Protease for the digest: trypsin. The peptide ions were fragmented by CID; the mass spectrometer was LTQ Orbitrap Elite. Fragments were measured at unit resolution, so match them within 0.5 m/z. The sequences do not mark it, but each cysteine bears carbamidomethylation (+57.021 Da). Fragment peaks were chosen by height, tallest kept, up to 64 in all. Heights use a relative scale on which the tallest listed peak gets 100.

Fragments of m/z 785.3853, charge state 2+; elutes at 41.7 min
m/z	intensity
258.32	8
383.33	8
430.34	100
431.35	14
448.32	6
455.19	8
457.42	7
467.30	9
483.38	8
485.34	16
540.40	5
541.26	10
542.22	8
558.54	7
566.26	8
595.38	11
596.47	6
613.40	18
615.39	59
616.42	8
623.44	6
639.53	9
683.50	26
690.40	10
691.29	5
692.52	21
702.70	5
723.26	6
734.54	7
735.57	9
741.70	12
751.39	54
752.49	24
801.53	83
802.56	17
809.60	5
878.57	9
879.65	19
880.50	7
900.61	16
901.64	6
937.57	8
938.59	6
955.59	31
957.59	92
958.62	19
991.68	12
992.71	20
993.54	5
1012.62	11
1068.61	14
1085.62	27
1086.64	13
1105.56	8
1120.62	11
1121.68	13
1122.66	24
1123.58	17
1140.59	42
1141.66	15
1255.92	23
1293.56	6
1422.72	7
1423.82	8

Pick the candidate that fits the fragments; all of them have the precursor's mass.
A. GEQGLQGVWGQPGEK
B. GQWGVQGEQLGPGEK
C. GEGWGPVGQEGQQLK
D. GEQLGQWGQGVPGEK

Candidate A: GEQGLQGVWGQPGEK. b and y ions matched to peaks: 15 for A, 6 for B, 7 for C and 9 for D.

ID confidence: 99%
Peak labels: {"y_4": 430.34, "y_5": 558.54, "y_6": 615.39, "y_7": 801.53, "y_8": 900.61, "y_9": 957.59, "y_10": 1085.62, "y_13 2+": 692.52, "b_5": 485.34, "b_6": 613.40, "b_9": 955.59, "b_10": 1012.62, "b_11": 1140.59, "b_14": 1423.82, "y_2-H2O": 258.32, "y_5-H2O": 540.40, "y_10-NH3": 1068.61, "y_13-H2O 2+": 683.50, "b_5-H2O": 467.30, "b_6-H2O": 595.38, "b_8-H2O": 751.39, "b_9-H2O": 937.57, "b_11-H2O": 1122.66, "a_5": 457.42, "y_4 13C": 431.35, "y_6 13C": 616.42, "y_7 13C": 802.56, "y_8 13C": 901.64, "y_9 13C": 958.62, "y_10 13C": 1086.64, "b_11 13C": 1141.66}